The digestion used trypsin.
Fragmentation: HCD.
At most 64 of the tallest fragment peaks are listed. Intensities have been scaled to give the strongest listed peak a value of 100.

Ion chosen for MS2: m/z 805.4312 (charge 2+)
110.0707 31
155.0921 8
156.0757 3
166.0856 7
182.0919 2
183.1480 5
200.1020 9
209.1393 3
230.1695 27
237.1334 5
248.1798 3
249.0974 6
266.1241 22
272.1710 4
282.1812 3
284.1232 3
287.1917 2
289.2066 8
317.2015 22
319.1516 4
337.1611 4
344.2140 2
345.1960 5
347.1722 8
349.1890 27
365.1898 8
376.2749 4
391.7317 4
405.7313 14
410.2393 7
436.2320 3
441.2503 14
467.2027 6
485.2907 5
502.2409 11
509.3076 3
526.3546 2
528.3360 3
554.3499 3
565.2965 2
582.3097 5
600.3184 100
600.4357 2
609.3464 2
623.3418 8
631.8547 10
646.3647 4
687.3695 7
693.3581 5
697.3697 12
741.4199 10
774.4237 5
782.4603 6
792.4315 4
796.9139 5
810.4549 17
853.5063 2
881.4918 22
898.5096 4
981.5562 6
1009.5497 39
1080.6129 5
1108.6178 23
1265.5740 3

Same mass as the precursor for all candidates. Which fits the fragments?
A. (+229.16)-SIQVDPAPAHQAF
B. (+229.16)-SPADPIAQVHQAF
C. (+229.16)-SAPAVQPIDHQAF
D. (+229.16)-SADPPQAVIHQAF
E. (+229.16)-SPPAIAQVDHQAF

(+229.16)-SPADPIAQVHQAF, choice B.

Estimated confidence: 99%
Peak assignments: [(110.0707, "imm. H"), (166.0856, "y1+"), (200.1020, "internal-AQ"), (209.1393, "internal-VH-CO"), (230.1695, "whole tag"), (237.1334, "internal-VH"), (266.1241, "internal-HQ"), (282.1812, "internal-PIA"), (284.1232, "internal-PAD"), (289.2066, "a1+"), (317.2015, "b1+"), (337.1611, "internal-HQA"), (347.1722, "y3-H2O+"), (365.1898, "y6++"), (410.2393, "internal-PIAQ"), (436.2320, "internal-AQVH"), (485.2907, "b3+"), (502.2409, "y4+"), (509.3076, "internal-PIAQV"), (565.2965, "internal-PADPIA"), (582.3097, "b4-H2O+"), (600.3184, "b4+"), (623.3418, "b10++"), (646.3647, "internal-PIAQVH"), (687.3695, "b11++"), (697.3697, "b5+"), (782.4603, "a6+"), (796.9139, "parent-NH3++"), (810.4549, "b6+"), (881.4918, "b7+"), (981.5562, "a8+"), (1009.5497, "b8+"), (1108.6178, "b9+")]